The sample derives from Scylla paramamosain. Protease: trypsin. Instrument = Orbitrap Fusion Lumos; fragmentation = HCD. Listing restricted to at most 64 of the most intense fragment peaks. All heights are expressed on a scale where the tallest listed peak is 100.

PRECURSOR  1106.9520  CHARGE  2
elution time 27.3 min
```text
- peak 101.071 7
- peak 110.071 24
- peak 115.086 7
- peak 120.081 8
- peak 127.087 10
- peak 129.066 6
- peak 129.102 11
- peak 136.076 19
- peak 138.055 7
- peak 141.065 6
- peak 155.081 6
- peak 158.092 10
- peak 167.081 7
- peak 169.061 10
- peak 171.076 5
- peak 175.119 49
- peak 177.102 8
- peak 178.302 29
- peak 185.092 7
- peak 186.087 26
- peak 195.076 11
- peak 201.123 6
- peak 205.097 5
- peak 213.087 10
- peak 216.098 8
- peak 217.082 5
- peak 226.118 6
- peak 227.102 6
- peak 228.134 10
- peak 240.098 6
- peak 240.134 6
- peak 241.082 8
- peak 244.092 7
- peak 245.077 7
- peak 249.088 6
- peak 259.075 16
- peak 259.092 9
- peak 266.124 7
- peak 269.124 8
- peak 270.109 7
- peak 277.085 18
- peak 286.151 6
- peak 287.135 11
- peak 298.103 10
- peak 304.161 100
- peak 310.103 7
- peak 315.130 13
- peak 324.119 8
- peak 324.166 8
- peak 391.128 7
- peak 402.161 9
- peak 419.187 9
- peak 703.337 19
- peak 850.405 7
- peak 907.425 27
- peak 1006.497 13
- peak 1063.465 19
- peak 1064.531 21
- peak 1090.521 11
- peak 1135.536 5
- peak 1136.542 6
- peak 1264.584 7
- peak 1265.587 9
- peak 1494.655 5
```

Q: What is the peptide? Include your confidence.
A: ANEM[Oxidation]EENDEEVGFGQVDER
Reliability: firm

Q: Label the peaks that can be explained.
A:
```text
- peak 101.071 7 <Q immonium>
- peak 110.071 24 <?>
- peak 115.086 7 <?>
- peak 120.081 8 <F immonium>
- peak 127.087 10 <?>
- peak 129.066 6 <?>
- peak 129.102 11 <?>
- peak 136.076 19 <?>
- peak 138.055 7 <?>
- peak 141.065 6 <?>
- peak 155.081 6 <?>
- peak 158.092 10 <a(2)>
- peak 167.081 7 <?>
- peak 169.061 10 <b(2)-NH3>
- peak 171.076 5 <?>
- peak 175.119 49 <y(1)>
- peak 177.102 8 <internal GF-CO>
- peak 178.302 29 <?>
- peak 185.092 7 <?>
- peak 186.087 26 <b(2)>
- peak 195.076 11 <?>
- peak 201.123 6 <?>
- peak 205.097 5 <internal GF>
- peak 213.087 10 <?>
- peak 216.098 8 <internal NE-CO>
- peak 217.082 5 <internal DE-CO>
- peak 226.118 6 <?>
- peak 227.102 6 <?>
- peak 228.134 10 <internal QV>
- peak 240.098 6 <?>
- peak 240.134 6 <?>
- peak 241.082 8 <internal EE-H2O>
- peak 244.092 7 <internal NE>
- peak 245.077 7 <internal DE>
- peak 249.088 6 <internal EM[Oxidation]-CO>
- peak 259.075 16 <internal EM[Oxidation]-H2O>
- peak 259.092 9 <internal EE>
- peak 266.124 7 <?>
- peak 269.124 8 <?>
- peak 270.109 7 <?>
- peak 277.085 18 <internal EM[Oxidation]>
- peak 286.151 6 <y(2)-H2O>
- peak 287.135 11 <a(3)>
- peak 298.103 10 <b(3)-NH3>
- peak 304.161 100 <y(2)>
- peak 310.103 7 <?>
- peak 315.130 13 <b(3)>
- peak 324.119 8 <?>
- peak 324.166 8 <?>
- peak 391.128 7 <internal NEM[Oxidation]>
- peak 402.161 9 <y(3)-NH3>
- peak 419.187 9 <y(3)>
- peak 703.337 19 <y(6)>
- peak 850.405 7 <y(7)>
- peak 907.425 27 <y(8)>
- peak 1006.497 13 <y(9)>
- peak 1063.465 19 <?>
- peak 1064.531 21 <?>
- peak 1090.521 11 <?>
- peak 1135.536 5 <y(10)>
- peak 1136.542 6 <y(10) M+1>
- peak 1264.584 7 <y(11)>
- peak 1265.587 9 <y(11) M+1>
- peak 1494.655 5 <?>
```

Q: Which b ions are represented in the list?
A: b2 and b3.

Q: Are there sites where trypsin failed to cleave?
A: Count: 0.